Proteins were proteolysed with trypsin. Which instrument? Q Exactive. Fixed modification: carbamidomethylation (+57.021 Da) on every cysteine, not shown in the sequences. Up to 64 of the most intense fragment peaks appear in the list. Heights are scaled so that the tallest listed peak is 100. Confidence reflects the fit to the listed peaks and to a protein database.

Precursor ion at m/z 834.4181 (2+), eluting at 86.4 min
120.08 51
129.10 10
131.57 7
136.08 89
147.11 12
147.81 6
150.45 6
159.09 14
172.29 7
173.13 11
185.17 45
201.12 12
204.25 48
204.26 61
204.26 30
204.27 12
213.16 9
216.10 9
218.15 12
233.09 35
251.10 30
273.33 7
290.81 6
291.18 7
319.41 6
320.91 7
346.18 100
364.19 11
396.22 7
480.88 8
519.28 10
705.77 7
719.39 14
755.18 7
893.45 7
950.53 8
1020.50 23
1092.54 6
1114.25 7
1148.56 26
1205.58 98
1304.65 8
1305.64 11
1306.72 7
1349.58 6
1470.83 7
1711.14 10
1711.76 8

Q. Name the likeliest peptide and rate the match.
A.
1) YSLVGGAWDSISDVAK, firm, 99%

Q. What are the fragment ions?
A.
ion	m/z
y1-H2O	129.10
immonium Y	136.08
y1	147.11
immonium W	159.09
int(LV-CO)	185.17
y2-NH3	201.12
int(LV)	213.16
y2	218.15
b2-H2O	233.09
b2	251.10
b3-H2O	346.18
b3	364.19
y5	519.28
y7	719.39
y9	1020.50
y11	1148.56
y12	1205.58
y13	1304.65
y13 13C	1305.64